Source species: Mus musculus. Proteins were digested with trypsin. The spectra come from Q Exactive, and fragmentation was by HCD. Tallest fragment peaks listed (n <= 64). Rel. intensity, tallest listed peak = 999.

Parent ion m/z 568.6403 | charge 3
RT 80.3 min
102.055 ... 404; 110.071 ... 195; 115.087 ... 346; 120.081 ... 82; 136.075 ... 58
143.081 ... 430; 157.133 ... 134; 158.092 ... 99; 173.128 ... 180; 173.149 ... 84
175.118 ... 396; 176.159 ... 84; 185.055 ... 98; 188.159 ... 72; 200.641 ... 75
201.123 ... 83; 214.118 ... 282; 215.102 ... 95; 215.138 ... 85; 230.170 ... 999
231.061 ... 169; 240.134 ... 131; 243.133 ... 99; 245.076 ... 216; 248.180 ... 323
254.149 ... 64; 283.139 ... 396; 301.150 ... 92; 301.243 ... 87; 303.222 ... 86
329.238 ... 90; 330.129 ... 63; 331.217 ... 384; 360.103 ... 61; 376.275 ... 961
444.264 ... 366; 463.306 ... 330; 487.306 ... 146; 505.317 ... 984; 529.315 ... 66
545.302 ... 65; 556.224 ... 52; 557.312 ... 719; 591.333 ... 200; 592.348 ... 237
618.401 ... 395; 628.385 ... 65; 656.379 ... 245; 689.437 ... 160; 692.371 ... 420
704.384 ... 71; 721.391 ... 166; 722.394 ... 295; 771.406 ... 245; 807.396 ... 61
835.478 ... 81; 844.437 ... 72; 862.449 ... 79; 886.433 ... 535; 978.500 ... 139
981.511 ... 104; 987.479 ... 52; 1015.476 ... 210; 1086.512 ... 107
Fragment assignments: 376.275 y1 | 505.317 y2 | 618.401 y3 | 689.437 y4 | 331.217 b1 | 557.312 b3 | 656.379 b4 | 771.406 b5 | 886.433 b6 | 1015.476 b7 | 1086.512 b8 | 487.306 y2-H2O | 303.222 a1 | 529.315 a3 | 628.385 a4 | 987.479 a7 | 330.129 internal VDD | 360.103 internal DDE | 556.224 internal PEVDD | 102.055 E immonium | 230.170 whole tag
Candidate: [TMT6plex]-TPEVDDEALEK[TMT6plex] (prob. 0.99)
PTMs: a TMT 6/10/11-plex tag on the N-terminus and a TMT 6/10/11-plex tag on K11; Intensity explained: 49%; Protein match: Beta-lactoglobulin (LGB, P02754); Taxon: Bos taurus; Order not fixed by the main ion series: P2-E3